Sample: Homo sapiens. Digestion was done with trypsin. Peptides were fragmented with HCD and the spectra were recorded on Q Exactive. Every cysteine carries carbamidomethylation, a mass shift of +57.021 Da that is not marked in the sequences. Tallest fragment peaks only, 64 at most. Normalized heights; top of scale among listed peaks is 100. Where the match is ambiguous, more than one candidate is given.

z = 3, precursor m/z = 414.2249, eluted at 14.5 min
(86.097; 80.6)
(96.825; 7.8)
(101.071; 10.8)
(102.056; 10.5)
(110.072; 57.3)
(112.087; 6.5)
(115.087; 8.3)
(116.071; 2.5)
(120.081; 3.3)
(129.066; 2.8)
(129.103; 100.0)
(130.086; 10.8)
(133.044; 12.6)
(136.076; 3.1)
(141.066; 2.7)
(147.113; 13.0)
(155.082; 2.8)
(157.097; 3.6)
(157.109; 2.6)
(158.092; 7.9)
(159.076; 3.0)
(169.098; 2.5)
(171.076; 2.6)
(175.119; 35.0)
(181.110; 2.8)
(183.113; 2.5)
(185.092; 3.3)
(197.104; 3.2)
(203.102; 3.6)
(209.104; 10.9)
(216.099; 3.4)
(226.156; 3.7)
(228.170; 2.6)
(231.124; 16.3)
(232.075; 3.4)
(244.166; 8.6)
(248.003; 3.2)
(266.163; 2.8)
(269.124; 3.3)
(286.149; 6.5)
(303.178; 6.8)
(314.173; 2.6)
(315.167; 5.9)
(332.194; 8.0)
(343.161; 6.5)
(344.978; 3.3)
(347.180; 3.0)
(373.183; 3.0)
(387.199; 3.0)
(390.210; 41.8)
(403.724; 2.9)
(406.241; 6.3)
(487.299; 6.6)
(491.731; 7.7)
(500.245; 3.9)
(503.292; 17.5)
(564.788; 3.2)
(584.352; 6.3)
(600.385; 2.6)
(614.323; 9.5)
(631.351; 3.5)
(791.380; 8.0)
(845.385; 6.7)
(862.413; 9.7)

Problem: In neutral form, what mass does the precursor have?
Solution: 1239.653 Da, found by subtracting 1.00728 from the m/z and multiplying the difference by 3.

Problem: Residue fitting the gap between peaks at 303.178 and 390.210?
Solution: It works out to 87.032, which fits serine (S) (residue mass 87.032).

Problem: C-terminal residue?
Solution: It is arginine (R).

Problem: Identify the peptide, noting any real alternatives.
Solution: {"IKHACQLSQR": "98%"}

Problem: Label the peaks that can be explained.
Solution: 86.097 Imm-L/I, 101.071 Imm-Q, 110.072 Imm-H, 112.087 Imm-R-17, 133.044 Imm-C(cam), 157.109 y1-18, 158.092 y1-17, 175.119 y1, 181.110 int HA-28, 209.104 int HA, 216.099 int SQ, 232.075 int AC, 266.163 int KH, 286.149 y2-17, 303.178 y2, 373.183 y3-17, 390.210 y3, 491.731 y8-17^2+, 500.245 y8^2+, 503.292 y4, 614.323 y5-17, 631.351 y5, 791.380 y6, 845.385 y7-17, 862.413 y7

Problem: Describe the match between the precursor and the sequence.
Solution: m/z calculated: 414.2242. Resulting error: +1.8 ppm.

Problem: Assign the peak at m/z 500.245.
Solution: m/z 500.245 is y8^2+: the last 8 residues (HACQLSQR), charge 2+.

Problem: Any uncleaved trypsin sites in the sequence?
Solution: Uncut after K2; total 1.